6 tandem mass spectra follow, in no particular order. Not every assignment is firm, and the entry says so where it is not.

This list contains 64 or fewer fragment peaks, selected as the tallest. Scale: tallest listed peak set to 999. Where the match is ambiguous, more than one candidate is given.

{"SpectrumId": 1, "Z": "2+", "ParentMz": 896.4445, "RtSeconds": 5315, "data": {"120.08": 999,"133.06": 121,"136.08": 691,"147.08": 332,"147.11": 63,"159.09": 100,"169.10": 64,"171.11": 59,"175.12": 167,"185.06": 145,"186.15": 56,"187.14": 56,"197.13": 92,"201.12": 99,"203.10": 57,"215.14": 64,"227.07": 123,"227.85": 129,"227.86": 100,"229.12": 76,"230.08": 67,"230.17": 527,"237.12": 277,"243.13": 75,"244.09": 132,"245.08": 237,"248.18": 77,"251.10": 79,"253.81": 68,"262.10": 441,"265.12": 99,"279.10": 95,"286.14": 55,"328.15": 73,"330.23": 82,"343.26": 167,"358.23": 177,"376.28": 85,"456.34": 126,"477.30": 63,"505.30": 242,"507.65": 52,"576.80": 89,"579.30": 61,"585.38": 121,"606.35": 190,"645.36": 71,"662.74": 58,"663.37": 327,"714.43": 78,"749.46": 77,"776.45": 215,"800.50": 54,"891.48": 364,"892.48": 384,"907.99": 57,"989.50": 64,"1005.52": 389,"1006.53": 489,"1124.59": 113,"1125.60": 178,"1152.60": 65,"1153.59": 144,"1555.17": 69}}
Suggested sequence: [+229.1629]-QFTGLDNFLTYDQ as its M+1 isotope (99%)
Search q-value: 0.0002; Residues the ladder does not order: L9-Y11
Peak annotations:
Imm-F: 120.08
Imm-Y: 136.08
tag ion: 230.17
b(7) isotope: 1006.53
y(2): 262.10
b(7): 1005.52
b(6) isotope: 892.48
b(6): 891.48
y(1): 147.08
b(4): 663.37
int(TY-CO): 237.12
b(2): 505.30
y(2)-NH3: 245.08
b(5): 776.45
b(3): 606.35
a(8) isotope: 1125.60
b(1): 358.23
b(8) isotope: 1153.59
y(2)-H2O: 244.09
a(8): 1124.59
int(LD-CO): 201.12
int(TY): 265.12
int(YD): 279.10
int(LT-H2O): 197.13
a(1): 330.23
int(YD-CO): 251.10
int(LD): 229.12
b(4)-H2O: 645.36
int(DN): 230.08
b(8): 1152.60
int(LT): 215.14
a(2): 477.30
int(GL): 171.11
int(LT-CO): 187.14
int(GLD): 286.14

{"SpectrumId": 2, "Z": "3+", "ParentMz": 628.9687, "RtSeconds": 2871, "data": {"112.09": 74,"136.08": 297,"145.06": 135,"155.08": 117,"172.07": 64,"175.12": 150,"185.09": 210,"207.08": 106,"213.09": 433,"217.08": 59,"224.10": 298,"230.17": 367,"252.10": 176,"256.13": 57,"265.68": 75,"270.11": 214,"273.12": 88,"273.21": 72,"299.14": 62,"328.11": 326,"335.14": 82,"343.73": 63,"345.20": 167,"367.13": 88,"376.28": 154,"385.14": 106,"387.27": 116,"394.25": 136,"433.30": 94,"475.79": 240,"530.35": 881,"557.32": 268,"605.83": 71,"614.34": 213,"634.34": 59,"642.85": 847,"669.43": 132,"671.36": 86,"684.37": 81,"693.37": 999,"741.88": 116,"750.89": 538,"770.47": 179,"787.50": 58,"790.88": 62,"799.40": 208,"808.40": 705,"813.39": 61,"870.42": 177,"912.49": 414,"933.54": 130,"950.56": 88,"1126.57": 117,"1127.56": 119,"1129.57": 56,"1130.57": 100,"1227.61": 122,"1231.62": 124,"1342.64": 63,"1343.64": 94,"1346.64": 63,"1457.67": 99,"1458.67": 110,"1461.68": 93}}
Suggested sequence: DGPDDTGNYYTRPGK[+229.1629] (99%)
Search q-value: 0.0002; Residues the ladder does not order: D1-P3
Peak annotations:
y(10)++: 693.37
y(3): 530.35
y(9)++: 642.85
y(12)++: 808.40
y(11)++: 750.89
int(PD): 213.09
tag ion: 230.17
int(PDD): 328.11
Imm-Y: 136.08
y(7)++: 557.32
y(6)++: 475.79
b(3): 270.11
y(8)++: 614.34
int(PD-CO): 185.09
y(12)-H2O++: 799.40
y(5)-NH3: 770.47
b(3)-H2O: 252.10
y(1): 376.28
y(5)++: 394.25
a(2): 145.06
y(4)-NH3: 669.43
y(6)-NH3: 933.54
int(GP): 155.08
y(11)-H2O++: 741.88
b(4): 385.14
y(2): 433.30
y(6): 950.56
int(TGN): 273.12
b(4)-H2O: 367.13
int(GNY): 335.14
y(10)-H2O++: 684.37
y(3)++: 265.68
Imm-R-NH3: 112.09
y(8)-NH3++: 605.83
int(GN): 172.07
y(4)++: 343.73
int(DT): 217.08
y(9)-NH3++: 634.34
y(5): 787.50

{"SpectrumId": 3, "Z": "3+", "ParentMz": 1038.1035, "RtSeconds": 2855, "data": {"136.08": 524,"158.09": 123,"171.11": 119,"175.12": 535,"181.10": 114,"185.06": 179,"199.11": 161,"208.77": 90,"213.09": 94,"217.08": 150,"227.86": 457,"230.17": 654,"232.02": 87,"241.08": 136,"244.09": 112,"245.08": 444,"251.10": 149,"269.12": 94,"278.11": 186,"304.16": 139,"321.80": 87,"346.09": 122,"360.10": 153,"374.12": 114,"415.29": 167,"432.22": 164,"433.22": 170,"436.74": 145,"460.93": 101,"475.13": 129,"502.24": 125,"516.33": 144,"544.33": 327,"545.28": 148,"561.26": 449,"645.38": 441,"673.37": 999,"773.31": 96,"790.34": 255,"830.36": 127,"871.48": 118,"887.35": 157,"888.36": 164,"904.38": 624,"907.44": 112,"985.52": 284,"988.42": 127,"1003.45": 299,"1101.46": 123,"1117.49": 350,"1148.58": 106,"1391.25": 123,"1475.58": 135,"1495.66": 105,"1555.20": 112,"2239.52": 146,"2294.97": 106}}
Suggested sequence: K[+229.1629]GEEPTNYDDDEDEENVNNDEQER (95%)
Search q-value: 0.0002; Residues the ladder does not order: K1-G2, P5-T6, D9-E15, N19-D20
Peak annotations:
b(4): 673.37
tag ion: 230.17
y(7): 904.38
y(1): 175.12
Imm-Y: 136.08
y(4): 561.26
int(DE): 245.08
a(4): 645.38
y(9): 1117.49
b(3): 544.33
y(8): 1003.45
b(7): 985.52
y(6): 790.34
int(NY): 278.11
b(2): 415.29
y(3): 432.22
y(7)-NH3 isotope: 888.36
int(PT): 199.11
y(7)-NH3: 887.35
int(DDE): 360.10
int(DE-CO): 217.08
a(3): 516.33
y(2): 304.16
int(DDDE): 475.13
y(1)-NH3: 158.09
int(DDD): 346.09
int(PT-CO): 171.11
b(6): 871.48
int(PT-H2O): 181.10
int(EDE): 374.12
int(EN): 244.09
b(8): 1148.58
y(6)-NH3: 773.31

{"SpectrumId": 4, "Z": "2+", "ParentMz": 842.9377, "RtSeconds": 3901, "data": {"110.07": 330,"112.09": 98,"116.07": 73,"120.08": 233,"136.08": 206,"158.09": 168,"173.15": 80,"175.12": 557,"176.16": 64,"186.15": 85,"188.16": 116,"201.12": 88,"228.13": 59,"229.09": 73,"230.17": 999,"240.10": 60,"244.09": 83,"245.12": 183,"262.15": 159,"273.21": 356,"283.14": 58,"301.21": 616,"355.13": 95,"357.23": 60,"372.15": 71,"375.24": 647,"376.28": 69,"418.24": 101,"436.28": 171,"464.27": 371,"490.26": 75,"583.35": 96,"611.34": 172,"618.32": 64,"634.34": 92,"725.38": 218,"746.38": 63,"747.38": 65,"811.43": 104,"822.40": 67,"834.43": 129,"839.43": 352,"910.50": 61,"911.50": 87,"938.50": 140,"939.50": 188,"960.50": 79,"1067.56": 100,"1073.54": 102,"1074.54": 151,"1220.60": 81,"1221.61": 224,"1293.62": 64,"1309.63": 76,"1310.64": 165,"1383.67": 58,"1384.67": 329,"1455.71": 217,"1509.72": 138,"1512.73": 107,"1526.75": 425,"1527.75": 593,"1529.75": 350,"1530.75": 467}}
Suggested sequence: [+229.1629]-AYFNNVQQDISR as its M+1 isotope (99%)
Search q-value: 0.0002; Residues the ladder does not order: none
Peak annotations:
tag ion: 230.17
y(3): 375.24
b(1): 301.21
y(1): 175.12
b(2): 464.27
a(1): 273.21
b(5): 839.43
y(11) isotope: 1384.67
Imm-F: 120.08
y(10) isotope: 1221.61
b(4): 725.38
Imm-Y: 136.08
b(6) isotope: 939.50
y(2)-NH3: 245.12
b(3): 611.34
a(2): 436.28
y(1)-NH3: 158.09
y(2): 262.15
y(9) isotope: 1074.54
b(6): 938.50
a(5): 811.43
y(9): 1073.54
Imm-R-NH3: 112.09
a(3): 583.35
int(IS): 201.12
a(6) isotope: 911.50
int(QD): 244.09
y(10): 1220.60
y(4): 490.26
int(NN): 229.09
int(QQD): 372.15
b(5)-NH3: 822.40
y(6) isotope: 747.38
y(5): 618.32
y(6): 746.38
a(6): 910.50
y(3)-H2O: 357.23
int(VQ): 228.13
y(11): 1383.67

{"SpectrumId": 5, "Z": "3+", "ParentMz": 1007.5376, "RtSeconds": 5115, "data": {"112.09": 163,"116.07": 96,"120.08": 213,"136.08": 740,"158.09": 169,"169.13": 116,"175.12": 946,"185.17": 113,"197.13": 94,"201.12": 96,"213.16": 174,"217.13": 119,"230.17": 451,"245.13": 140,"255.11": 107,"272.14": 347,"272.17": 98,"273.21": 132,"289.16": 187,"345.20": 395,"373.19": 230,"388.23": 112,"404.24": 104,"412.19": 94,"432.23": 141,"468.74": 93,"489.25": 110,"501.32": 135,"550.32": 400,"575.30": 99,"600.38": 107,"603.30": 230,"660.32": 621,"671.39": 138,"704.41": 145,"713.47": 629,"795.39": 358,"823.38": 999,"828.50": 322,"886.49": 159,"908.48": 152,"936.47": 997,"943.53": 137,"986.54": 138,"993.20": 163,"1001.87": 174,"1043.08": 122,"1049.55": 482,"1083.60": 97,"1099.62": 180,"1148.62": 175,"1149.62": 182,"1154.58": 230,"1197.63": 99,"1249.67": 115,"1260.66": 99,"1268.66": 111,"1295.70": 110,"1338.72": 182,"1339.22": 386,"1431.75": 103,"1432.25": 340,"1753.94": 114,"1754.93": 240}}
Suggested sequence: [+229.1629]-DSGNGYLIVTPFQ[+0.9840]LADRDDIVLVNR (90%)
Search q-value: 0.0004; Residues the ladder does not order: P11-D16
Peak annotations:
b(6): 823.38
b(7): 936.47
y(1): 175.12
Imm-Y: 136.08
y(6): 713.47
b(5): 660.32
b(8): 1049.55
tag ion: 230.17
y(9)++: 550.32
b(1): 345.20
y(24)++ isotope: 1339.22
a(6): 795.39
y(2)-NH3: 272.14
y(7): 828.50
y(15)-H2O isotope: 1754.93
b(4): 603.30
b(19)++: 1154.58
Imm-F: 120.08
y(2): 289.16
b(9) isotope: 1149.62
y(24)++: 1338.72
y(9): 1099.62
b(9): 1148.62
int(IV): 213.16
y(1)-NH3: 158.09
Imm-R-NH3: 112.09
b(2): 432.23
int(PF): 245.13
y(17)++: 986.54
y(8): 943.53
y(4): 501.32
y(18)++: 1043.08
int(PF-CO): 217.13
b(10): 1249.67
y(15)-H2O: 1753.94
int(IV-CO): 185.17
y(3): 388.23
y(11)-NH3: 1268.66
b(3): 489.25
y(5): 600.38
a(2): 404.24
y(10)-NH3: 1197.63
a(4): 575.30
b(21)++: 1260.66
int(VT): 201.12

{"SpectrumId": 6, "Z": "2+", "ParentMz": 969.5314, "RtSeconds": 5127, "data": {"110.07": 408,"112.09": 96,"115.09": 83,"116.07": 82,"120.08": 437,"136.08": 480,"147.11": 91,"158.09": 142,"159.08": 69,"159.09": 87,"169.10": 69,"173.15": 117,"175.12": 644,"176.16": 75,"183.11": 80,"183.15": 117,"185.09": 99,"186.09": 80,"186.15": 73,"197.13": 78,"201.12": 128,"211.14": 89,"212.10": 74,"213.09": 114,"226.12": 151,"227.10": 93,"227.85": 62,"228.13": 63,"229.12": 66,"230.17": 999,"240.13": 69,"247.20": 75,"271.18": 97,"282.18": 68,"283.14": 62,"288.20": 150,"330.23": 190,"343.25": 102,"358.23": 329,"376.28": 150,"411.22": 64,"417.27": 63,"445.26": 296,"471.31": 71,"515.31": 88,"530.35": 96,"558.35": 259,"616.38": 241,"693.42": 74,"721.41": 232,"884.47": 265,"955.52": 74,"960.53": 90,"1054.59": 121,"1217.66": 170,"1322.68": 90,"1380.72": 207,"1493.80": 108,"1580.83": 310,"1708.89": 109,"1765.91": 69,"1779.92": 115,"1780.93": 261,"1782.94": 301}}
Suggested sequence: [+229.1629]-QSLYYVD[-18.0106]LEAGSLLR (80%); [+229.1629]-QSLYYVDLE[-18.0106]AGSLLR (10%)
The doubt is over which residue is modified.
Peak annotations under the best match:
tag ion: 230.17
y(1): 175.12
Imm-Y: 136.08
b(1): 358.23
y(14): 1580.83
b(2): 445.26
b(5): 884.47
b(3): 558.35
y(6): 616.38
b(4): 721.41
y(12): 1380.72
a(1): 330.23
y(11): 1217.66
y(2): 288.20
y(1)-NH3: 158.09
int(SL): 201.12
y(10): 1054.59
y(13): 1493.80
y(2)-NH3: 271.18
Imm-R-NH3: 112.09
a(3): 530.35
prec-H2O++: 960.53
b(9): 1322.68
int(SL-H2O): 183.11
y(9): 955.52
a(4): 693.42
a(2): 417.27

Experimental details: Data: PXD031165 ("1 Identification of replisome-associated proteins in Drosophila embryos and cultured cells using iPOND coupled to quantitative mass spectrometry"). Sampled organism(s): Drosophila melanogaster. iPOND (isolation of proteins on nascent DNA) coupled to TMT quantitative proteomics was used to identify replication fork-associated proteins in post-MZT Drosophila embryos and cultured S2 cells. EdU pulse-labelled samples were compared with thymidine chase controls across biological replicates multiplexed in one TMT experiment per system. The sample: extract: iPOND streptavidin pull-down of EdU-labelled nascent chromatin; multiplexed conditions: EdU pulse and thymidine chase replicates. Cleavage enzyme: trypsin. Note that fragmentation was by HCD.